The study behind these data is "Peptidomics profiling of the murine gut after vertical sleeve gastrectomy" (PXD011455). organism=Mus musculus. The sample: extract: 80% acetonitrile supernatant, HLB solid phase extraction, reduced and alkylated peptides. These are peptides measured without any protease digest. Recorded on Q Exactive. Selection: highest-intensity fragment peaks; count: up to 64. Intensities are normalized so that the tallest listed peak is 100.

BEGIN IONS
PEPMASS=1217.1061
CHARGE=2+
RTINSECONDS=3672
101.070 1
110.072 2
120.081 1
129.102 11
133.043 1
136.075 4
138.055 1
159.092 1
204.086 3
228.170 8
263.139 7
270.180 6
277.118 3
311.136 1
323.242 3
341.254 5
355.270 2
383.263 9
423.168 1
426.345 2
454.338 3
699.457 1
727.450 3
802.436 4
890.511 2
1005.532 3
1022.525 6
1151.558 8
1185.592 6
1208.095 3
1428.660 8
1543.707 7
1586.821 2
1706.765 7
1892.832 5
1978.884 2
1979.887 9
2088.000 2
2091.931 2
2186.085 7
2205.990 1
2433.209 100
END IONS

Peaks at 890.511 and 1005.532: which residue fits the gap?
A gap of 115.021 fits aspartate (D), residue mass 115.027.

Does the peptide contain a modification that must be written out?
No.

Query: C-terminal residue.
L/I, leucine or isoleucine.

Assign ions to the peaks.
802.436 (y7) | 1022.525 (y9 +GY) | 1185.592 (y10 +Y) | 1428.660 (y12 +NE) | 1543.707 (y13 +D) | 1706.765 (y14 +Y) | 1892.832 (y15 +W) | 1979.887 (y16 +S) | 228.170 (b2 +VK) | 341.254 (b3 +L) | 454.338 (b4 +I) | 727.450 (b6 +SW) | 890.511 (b7 +Y) | 1005.532 (b8 +D) | 2088.000 (b17) | 1151.558 (b19++ +VD) | 323.242 (b3-H2O) | 426.345 (a4) | 699.457 (a6) | 1208.095 (p-H2O++) | 2433.209 (p) | 355.270 (internal KLI) | 136.075 (imm Y) | 159.092 (imm W)

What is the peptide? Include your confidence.
VKLISWYDNEYGYSNRVVDL
Estimated confidence: 0.99
Lower-ranked matches: nothing close